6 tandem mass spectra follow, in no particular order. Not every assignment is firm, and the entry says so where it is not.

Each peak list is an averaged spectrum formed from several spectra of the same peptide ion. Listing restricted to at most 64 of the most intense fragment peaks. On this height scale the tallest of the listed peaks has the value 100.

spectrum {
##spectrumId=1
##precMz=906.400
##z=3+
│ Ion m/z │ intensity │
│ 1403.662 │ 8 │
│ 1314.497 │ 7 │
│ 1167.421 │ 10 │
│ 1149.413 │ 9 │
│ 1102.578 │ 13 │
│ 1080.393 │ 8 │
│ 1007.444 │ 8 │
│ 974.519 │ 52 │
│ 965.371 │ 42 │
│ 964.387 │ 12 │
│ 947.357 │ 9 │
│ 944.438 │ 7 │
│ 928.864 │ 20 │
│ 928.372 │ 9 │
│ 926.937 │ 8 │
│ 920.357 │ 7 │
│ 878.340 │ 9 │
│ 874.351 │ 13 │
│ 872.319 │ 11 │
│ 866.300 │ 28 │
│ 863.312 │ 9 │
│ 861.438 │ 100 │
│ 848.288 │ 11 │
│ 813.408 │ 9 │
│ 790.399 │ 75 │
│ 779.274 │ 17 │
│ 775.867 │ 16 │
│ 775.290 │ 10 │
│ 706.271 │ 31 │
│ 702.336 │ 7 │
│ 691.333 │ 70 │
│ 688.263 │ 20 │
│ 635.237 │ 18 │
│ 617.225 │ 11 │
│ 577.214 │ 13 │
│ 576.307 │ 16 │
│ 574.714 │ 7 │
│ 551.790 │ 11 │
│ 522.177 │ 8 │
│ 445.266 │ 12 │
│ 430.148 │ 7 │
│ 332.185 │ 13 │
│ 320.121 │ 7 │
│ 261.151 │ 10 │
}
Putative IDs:
1. TASC[Carbamidomethyl]GGTAC[Carbamidomethyl]VN[Deamidated]SFGDEQLAVDMLANK (99%)
Interpreted peaks:
mz,ion
261.151,y(2)
320.121,internal FGD
332.185,y(3)
430.148,internal GDEQ
445.266,y(4)
551.790,y(10)^2+
576.307,y(5)
617.225,b(7)-H2O
635.237,b(7)
688.263,b(8)-H2O
691.333,y(6)
702.336,y(13)^2+
706.271,b(8)
775.867,y(14)^2+
790.399,y(7)
848.288,b(9)-H2O
861.438,y(8)
866.300,b(9)
947.357,b(10)-H2O
965.371,b(10)
974.519,y(9)
1080.393,b(11)
1102.578,y(10)
1149.413,b(12)-H2O
1167.421,b(12)
1314.497,b(13)
1403.662,y(13)

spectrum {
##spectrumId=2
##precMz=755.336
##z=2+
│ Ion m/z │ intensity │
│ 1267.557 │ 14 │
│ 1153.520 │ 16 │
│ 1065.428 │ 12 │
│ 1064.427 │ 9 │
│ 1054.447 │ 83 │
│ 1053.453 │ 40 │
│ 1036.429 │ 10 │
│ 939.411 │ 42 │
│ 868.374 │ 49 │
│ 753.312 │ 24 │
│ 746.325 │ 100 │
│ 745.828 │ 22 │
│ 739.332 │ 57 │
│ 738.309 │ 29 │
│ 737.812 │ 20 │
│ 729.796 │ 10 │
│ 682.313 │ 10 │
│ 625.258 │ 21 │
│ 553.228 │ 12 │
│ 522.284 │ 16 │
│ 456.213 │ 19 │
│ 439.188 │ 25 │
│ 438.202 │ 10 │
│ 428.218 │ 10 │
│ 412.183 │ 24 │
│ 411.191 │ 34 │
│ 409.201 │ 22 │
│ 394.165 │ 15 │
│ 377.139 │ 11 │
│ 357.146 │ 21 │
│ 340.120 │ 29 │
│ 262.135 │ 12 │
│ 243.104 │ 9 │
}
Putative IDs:
1. QNNVN[Deamidated]AEGC[Carbamidomethyl]LFDK (99%)
Interpreted peaks:
mz,ion
243.104,b(2)
262.135,y(2)
340.120,b(3)-NH3
357.146,b(3)
409.201,y(3)
428.218,a(4)
438.202,b(4)-H2O
439.188,b(4)-NH3
456.213,b(4)
522.284,y(4)
553.228,b(5)-H2O
682.313,y(5)
739.332,y(6)
746.325,p-H2O^2+
753.312,b(7)-H2O
868.374,y(7)
939.411,y(8)
1036.429,y(9)-H2O

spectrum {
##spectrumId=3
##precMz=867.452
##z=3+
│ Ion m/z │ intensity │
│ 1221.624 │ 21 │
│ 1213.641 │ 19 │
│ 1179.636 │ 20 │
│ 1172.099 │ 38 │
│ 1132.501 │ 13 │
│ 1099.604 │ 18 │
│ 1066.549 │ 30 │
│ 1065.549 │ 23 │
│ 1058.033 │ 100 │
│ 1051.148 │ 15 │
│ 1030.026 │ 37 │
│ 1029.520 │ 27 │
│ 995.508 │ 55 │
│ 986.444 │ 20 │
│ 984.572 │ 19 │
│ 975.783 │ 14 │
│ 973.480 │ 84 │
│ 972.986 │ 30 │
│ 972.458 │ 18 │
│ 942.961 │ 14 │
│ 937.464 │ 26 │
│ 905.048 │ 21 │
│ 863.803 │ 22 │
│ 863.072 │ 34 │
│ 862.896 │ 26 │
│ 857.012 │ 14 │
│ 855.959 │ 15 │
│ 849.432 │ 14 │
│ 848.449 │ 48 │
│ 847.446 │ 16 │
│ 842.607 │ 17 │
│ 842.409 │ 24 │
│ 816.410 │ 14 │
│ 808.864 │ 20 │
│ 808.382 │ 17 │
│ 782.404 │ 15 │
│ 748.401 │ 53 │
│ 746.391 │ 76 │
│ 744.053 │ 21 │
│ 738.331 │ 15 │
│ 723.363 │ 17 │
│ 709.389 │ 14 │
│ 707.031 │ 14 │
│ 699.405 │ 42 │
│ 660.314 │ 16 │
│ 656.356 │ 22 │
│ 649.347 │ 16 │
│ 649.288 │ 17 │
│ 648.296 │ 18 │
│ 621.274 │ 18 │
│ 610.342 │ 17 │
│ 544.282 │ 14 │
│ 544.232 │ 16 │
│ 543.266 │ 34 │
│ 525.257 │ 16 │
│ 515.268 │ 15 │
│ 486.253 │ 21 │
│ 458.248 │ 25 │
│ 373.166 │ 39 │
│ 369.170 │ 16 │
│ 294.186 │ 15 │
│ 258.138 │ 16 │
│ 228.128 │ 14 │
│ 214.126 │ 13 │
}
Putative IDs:
1. SAVDLGIADAIHSHGGN[Deamidated]ATLPQIVSR (90%)
Interpreted peaks:
mz,ion
258.138,b(3)
373.166,b(4)
458.248,a(5)
486.253,b(5)
515.268,a(6)
525.257,b(6)-H2O
543.266,b(6)
656.356,b(7)
699.405,y(6)
709.389,b(8)-H2O
808.864,b(17)^2+
842.409,b(9)
937.464,y(18)^2+
942.961,b(20)-NH3^2+
972.986,y(19)^2+
984.572,y(9)
1029.520,y(20)^2+
1030.026,y(20)^2+ isotope
1058.033,y(21)^2+
1099.604,y(10)
1172.099,y(23)^2+
1213.641,y(12)
1221.624,y(24)^2+

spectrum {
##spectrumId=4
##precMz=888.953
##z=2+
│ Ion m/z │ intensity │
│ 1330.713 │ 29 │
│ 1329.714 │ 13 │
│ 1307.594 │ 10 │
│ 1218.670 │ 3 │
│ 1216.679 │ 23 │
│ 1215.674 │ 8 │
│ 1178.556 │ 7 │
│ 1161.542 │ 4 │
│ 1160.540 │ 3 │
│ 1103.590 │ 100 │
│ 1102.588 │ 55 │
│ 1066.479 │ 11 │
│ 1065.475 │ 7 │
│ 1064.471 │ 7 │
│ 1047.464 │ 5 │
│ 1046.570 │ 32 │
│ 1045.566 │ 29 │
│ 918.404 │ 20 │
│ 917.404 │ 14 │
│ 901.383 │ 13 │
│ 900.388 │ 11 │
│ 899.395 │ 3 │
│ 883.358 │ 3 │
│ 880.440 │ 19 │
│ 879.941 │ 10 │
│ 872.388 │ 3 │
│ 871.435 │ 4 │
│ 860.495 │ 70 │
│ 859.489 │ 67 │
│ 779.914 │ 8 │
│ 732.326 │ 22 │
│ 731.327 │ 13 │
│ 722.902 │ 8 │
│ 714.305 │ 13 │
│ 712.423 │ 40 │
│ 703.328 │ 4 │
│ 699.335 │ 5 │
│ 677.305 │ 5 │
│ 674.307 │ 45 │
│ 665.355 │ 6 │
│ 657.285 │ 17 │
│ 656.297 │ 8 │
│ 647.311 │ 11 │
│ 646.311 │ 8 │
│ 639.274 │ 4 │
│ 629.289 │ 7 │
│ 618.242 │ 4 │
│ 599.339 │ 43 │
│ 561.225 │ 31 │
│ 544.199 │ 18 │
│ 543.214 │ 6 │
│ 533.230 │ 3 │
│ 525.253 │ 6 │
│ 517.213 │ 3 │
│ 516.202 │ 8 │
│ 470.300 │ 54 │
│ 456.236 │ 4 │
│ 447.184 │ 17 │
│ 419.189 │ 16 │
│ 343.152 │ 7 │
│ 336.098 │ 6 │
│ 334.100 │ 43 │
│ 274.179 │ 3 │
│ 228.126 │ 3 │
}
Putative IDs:
1. SMDIN[Deamidated]LGWFLEPVVR (99%)
Interpreted peaks:
mz,ion
274.179,y(2)
334.100,b(3)
419.189,a(4)
447.184,b(4)
470.300,y(4)
544.199,b(5)-H2O
599.339,y(5)
657.285,b(6)-H2O
712.423,y(6)
714.305,b(7)-H2O
732.326,b(7)
779.914,y(13)^2+
859.489,y(7)
860.495,y(7) isotope
879.941,p-H2O^2+
880.440,p-NH3^2+
900.388,b(8)-H2O
901.383,b(8)-NH3
918.404,b(8)
1045.566,y(8)
1046.570,y(8) isotope
1047.464,b(9)-H2O
1065.475,b(9)
1102.588,y(9)
1160.540,b(10)-H2O
1161.542,b(10)-NH3
1178.556,b(10)
1215.674,y(10)
1307.594,b(11)
1330.713,y(11)

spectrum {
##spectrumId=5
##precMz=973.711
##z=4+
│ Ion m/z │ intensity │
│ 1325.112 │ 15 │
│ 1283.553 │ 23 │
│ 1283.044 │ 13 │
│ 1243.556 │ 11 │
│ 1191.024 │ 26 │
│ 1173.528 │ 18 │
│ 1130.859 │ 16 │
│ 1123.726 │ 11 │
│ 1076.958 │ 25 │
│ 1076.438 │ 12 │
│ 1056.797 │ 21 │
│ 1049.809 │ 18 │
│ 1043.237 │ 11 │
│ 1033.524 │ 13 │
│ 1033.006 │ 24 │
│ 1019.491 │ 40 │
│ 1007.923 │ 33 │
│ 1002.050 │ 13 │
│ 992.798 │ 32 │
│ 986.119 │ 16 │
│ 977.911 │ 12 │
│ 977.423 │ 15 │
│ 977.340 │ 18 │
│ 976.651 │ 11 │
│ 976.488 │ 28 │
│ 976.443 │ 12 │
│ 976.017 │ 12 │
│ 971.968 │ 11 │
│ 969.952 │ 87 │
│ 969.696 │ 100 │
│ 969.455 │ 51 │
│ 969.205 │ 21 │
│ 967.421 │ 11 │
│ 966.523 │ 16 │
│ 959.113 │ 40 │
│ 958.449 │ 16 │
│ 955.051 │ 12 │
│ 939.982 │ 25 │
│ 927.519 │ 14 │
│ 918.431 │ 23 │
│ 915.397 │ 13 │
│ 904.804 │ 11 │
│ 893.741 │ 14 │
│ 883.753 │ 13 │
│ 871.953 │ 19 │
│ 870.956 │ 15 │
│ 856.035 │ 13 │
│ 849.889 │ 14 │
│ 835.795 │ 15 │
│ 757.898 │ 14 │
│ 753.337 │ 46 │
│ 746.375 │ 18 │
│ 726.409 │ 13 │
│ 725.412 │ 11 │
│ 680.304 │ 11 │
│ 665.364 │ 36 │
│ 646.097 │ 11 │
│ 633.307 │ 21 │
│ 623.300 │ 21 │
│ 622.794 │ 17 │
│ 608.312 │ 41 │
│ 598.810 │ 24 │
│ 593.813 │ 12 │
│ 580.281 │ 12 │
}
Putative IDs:
1. TIAK[Acetyl]GPDTTTWIWNLHADAHDFDSHTGDLEEISR (70%)
2. [Acetyl]-TIAKGPDTTTWIWNLHADAHDFDSHTGDLEEISR (20%)
The doubt is over which residue is modified.
Interpreted peaks, taking the likeliest candidate:
mz,ion
598.810,b(11)-H2O^2+
633.307,y(5)
746.375,y(6)
753.337,y(13)^2+
870.956,b(15)^2+
883.753,b(23)^3+
918.431,y(8)
958.449,b(25)^3+
966.523,b(17)-NH3^2+
969.205,p-H2O^4+
969.455,p-NH3^4+
969.696,p-NH3^4+ isotope
969.952,p-NH3^4+ 2nd isotope
1007.923,y(18)^2+
1019.491,y(9)
1076.438,y(19)^2+
1076.958,y(19)^2+ isotope
1243.556,y(11)
1283.044,y(22)^2+
1283.553,y(22)^2+ isotope
1325.112,b(23)^2+

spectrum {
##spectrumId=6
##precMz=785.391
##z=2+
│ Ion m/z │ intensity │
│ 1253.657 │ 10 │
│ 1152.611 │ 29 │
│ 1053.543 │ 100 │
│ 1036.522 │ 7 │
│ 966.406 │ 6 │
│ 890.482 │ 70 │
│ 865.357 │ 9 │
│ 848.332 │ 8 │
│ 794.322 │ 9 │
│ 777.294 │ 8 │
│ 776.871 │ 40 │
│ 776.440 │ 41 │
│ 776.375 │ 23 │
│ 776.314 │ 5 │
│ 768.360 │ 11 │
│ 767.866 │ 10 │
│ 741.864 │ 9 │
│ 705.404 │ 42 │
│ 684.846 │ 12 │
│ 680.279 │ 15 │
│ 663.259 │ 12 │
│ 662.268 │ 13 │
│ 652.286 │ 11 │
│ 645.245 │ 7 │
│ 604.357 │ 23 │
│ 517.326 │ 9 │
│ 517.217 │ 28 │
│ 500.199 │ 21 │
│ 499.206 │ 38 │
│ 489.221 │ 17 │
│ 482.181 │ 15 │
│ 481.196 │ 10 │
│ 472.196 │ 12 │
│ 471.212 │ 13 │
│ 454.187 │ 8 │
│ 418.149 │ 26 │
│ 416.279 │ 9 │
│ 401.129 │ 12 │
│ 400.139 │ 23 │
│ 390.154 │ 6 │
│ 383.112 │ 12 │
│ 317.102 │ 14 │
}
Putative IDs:
1. SNN[Deamidated]TVYNATSTGIVK (55%)
2. SN[Deamidated]NTVYNATSTGIVK (40%)
The doubt is over which residue is modified.
Interpreted peaks, taking the likeliest candidate:
mz,ion
317.102,b(3)
390.154,a(4)
400.139,b(4)-H2O
401.129,b(4)-NH3
416.279,y(4)
418.149,b(4)
489.221,a(5)
499.206,b(5)-H2O
517.217,b(5)
517.326,y(5)
604.357,y(6)
652.286,a(6)
662.268,b(6)-H2O
663.259,b(6)-NH3
680.279,b(6)
684.846,y(13)^2+
705.404,y(7)
741.864,y(14)^2+
776.314,b(7)-H2O
776.375,p-H2O^2+
776.440,y(8)
776.871,p-NH3^2+
777.294,b(7)-NH3
794.322,b(7)
848.332,b(8)-NH3
865.357,b(8)
890.482,y(9)
966.406,b(9)
1036.522,y(10)-NH3
1053.543,y(10)
1152.611,y(11)
1253.657,y(12)

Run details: Organism of origin: Zea mays. How were the ions fragmented? By CID.